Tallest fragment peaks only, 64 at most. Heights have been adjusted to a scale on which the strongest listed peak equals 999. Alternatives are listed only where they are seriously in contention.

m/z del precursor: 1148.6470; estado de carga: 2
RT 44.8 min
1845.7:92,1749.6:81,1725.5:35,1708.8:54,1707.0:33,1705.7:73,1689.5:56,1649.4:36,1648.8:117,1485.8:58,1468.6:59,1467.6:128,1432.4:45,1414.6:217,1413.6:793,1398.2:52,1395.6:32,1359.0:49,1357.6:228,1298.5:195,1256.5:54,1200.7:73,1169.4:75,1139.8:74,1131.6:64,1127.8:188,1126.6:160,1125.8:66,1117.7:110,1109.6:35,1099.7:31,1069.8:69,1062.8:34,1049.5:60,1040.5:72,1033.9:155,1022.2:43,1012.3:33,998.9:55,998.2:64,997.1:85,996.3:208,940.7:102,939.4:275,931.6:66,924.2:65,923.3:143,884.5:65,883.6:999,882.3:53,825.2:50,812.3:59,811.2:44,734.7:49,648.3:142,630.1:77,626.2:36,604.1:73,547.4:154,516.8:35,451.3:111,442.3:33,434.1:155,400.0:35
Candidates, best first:
#1 [TMTpro]-ELTYQTEEDK[TMTpro]K[TMTpro], probability 99%
Chemical formula: C83[13C]21H169N17[15N]6O33
Theoretical neutral mass: 2295.2780 Da
Precursor mass error: +0.6 ppm
Matched intensity: 61%
Backbone bonds with an ion: 10 of 10
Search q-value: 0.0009
Protein match: Myosin-6 (MYH6, P13533)
Position in protein: 1851-1861
Order not shown by the fragments: none
Annotation: 434.1: b1, 451.3: y1, 547.4: b2, 630.1: b3-18, 648.3: b3, 811.2: b4, 883.6: y2, 884.5: y2 M+1, 923.3: b10^2+ or y10-18^2+, 939.4: b5, 1040.5: b6, 1109.6: y4-18, 1127.8: y4, 1169.4: b7, 1256.5: y5, 1298.5: b8, 1357.6: y6, 1395.6: b9-18, 1413.6: b9, 1414.6: b9 M+1, 1485.8: y7, 1648.8: y8, 1749.6: y9

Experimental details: The material is from Homo sapiens. The protease used was trypsin. Spectra were recorded on Orbitrap Fusion Lumos using CID fragmentation. MS2 resolution: low (0.5 m/z tolerance).